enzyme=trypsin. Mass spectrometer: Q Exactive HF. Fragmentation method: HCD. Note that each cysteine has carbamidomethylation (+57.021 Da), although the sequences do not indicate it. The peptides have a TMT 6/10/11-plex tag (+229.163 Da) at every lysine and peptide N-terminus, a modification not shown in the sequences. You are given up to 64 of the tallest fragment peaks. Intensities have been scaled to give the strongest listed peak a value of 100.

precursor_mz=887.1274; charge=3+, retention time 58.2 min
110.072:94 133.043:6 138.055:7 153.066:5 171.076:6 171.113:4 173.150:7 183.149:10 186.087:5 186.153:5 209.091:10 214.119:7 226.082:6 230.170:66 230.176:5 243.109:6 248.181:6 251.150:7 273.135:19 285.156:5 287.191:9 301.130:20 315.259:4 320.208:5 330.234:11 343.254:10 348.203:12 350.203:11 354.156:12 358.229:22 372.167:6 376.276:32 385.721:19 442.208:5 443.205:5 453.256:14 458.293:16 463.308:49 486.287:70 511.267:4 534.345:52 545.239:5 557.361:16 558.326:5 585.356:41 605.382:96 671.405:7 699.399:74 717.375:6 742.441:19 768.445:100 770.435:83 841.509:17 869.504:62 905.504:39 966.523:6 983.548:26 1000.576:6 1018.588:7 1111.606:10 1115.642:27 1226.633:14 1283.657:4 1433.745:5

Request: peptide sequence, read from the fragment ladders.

The precursor m/z of 887.1274 at charge 3+ translates to a neutral mass of 2658.360 Da.

The y ladder begins at 19.018 (water plus a proton) and is read from the C-terminus:
y1 376.276: +357.258 = K(+229.16)
y2 463.308: +87.032 = S
y3 534.345: +71.037 = A
y4 605.382: +71.037 = A
y5 768.445: +163.063 = Y
y6 905.504: +137.059 = H
y7 1018.588: +113.084 = L/I
y8 1115.642: +97.054 = P
y? 1433.745: +318.103 = a gap, not read here
The last y ion falls 1225.62 short of MH+, which corresponds to a gap, not read here

We read the b series from the N-terminus, starting from a proton (1.007):
b1 287.191: +286.184 = G with the terminal +229.16
b2 358.229: +71.038 = A
b3 486.287: +128.058 = Q
b4 585.356: +99.069 = V
b5 699.399: +114.043 = N
b6 770.435: +71.036 = A
b7 869.504: +99.069 = V
b8 983.548: +114.044 = N
b9 1111.606: +128.058 = Q
b10 1226.633: +115.027 = possibly D
b11 1283.657: +57.024 = G

Given the precursor mass, the b ion at 1283.657 and the y ion at 1115.642 break bonds that are 261.08 apart: possibly C(+57.02) + T, or M(+15.99) + N

Sequence with mass gaps: GAQVNAVNQ[115.027 Da]G[261.08 Da]PLHYAASK. Any L could be I.

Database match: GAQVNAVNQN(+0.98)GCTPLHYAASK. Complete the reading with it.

- N(+0.98): calculated 115.027, observed 115.027
- C(+57.02)T: calculated 261.078, observed 261.08
The peptide's calculated mass is 2658.359 Da.

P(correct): 99%
Interpreted peaks: imm(H) (110.07), imm(C(cam)) (133.04), AV internal (171.11), NA internal (186.09), VN internal (214.12), cleaved tag (230.17), NQ internal (243.11), LH internal (251.15), HY-CO internal (273.14), VNA internal (285.16), b1 (287.19), HY internal (301.13), a2 (330.23), PLH internal (348.20), b2 (358.23), HYA internal (372.17), y1 (376.28), HYAA internal (443.21), y6 2+ (453.26), a3 (458.29), y2 (463.31), b3 (486.29), PLHY internal (511.27), y3 (534.35), a4 (557.36), y8 2+ (558.33), b4 (585.36), y4 (605.38), a5 (671.41), b5 (699.40), y11 2+ (717.38), a6 (742.44), y5 (768.45), b6 (770.44), a7 (841.51), b7 (869.50), y6 (905.50), b8-NH3 (966.52), b8 (983.55), y7-H2O (1000.58), y7 (1018.59), b9 (1111.61), y8 (1115.64), b10 (1226.63), b11 (1283.66), y11 (1433.75)